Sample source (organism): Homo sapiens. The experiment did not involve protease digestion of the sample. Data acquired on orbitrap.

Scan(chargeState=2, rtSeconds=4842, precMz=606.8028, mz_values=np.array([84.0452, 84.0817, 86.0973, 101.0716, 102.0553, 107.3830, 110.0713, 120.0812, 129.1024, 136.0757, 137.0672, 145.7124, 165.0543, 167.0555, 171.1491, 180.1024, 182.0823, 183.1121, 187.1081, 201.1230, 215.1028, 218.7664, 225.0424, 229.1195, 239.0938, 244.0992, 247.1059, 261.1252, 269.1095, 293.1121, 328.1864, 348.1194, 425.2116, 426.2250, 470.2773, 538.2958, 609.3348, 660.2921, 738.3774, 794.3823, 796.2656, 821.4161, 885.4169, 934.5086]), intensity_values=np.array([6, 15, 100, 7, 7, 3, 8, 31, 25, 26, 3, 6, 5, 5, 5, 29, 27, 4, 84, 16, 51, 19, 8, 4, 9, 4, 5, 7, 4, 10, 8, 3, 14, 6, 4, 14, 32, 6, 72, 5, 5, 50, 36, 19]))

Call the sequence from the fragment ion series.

A precursor at m/z 606.8028 with charge 2+ means a neutral mass of 1211.591 Da.

Series: y; read from: C-terminus; start: water plus a proton (19.018):
y1 182.0823: +163.0645 = Y
y2 269.1095: +87.0272 = S
y3 425.2116: +156.1021 = R
y4 538.2958: +113.0842 = L/I
y5 609.3348: +71.0390 = A
y6 738.3774: +129.0426 = E
y7 885.4169: +147.0395 = M(+15.99)
Mass difference, last y ion to MH+: 327.18 = residues left unassigned

The b ladder begins at 1.007 (a proton) and is read from the N-terminus:
b2 215.1028: +214.0955 = a mass that would fit D + V
b3 328.1864: +113.0836 = L/I

So far the sequence reads <214.0955>LM(+15.99)EALRSY, with masses in place of the unread parts. L = Leu or Ile.

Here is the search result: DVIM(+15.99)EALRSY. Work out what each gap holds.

DV weighs 214.095, for the gap of 214.0955.
The whole peptide comes to 1211.586 Da, against 1211.591 measured.

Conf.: very high, 99%
Interpreted peaks: 84.0452 -> E-H2O immonium, 86.0973 -> L/I immonium, 102.0553 -> E immonium, 136.0757 -> Y immonium, 182.0823 -> y1, 187.1081 -> a2, 215.1028 -> b2, 261.1252 -> IM(+15.99) internal, 269.1095 -> y2, 328.1864 -> b3, 348.1194 -> M(+15.99)EA internal, 425.2116 -> y3, 538.2958 -> y4, 609.3348 -> y5, 738.3774 -> y6, 821.4161 -> y7-CH4SO, 885.4169 -> y7